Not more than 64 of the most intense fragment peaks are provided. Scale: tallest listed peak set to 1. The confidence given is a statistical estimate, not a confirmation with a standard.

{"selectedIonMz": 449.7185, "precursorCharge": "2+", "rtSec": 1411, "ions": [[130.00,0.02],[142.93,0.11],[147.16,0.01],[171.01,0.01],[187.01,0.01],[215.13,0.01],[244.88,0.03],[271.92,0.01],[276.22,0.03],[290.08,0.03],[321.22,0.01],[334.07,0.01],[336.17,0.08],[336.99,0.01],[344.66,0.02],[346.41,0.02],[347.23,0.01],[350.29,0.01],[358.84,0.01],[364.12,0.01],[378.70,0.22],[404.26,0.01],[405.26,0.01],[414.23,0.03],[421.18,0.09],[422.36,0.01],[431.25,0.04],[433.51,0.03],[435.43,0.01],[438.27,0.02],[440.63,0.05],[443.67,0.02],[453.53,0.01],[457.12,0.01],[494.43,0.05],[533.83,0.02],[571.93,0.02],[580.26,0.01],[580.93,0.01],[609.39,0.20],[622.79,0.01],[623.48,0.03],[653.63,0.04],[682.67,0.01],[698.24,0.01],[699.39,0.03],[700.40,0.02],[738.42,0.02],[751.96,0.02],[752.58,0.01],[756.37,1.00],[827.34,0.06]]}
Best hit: AAFDFAEK
Estimated confidence: secure
Modified residues: none
Calculated monoisotopic mass: 897.4232 Da
Explained intensity: 69%
Neutral mass: 897.422 Da
Fragment assignments: y6 756.37 | y6^2 378.70 | y5 609.39 | b2 142.93 | y7 827.34 | y4 494.43 | p-H2O^2 440.63 | y2 276.22 | y7^2 414.23 | b6 623.48 | b3 290.08

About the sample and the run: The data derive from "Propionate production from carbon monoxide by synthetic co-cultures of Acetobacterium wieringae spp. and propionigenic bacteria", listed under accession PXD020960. The study covers Acetobacterium wieringae and Anaerotignum neopropionicum DSM 3847. The sample: strain: Acetobacterium wieringae strain JM + Anaerotignum neopropionicum DSM 3847; material: cell pellet; treatment: carbon monoxide with 20 mM acetate; medium: basal medium with 1 mM formate, 0.1 g/L yeast extract, 20 mM acetate, CO/N2/CO2 (50:30:20) headspace; time: day 4; extract: SDS lysate, in-gel trypsin digest; fraction: gel slice 2. The digest was prepared with trypsin. Data were collected with CID fragmentation on LTQ Orbitrap. Fragment tolerance: 0.5 m/z.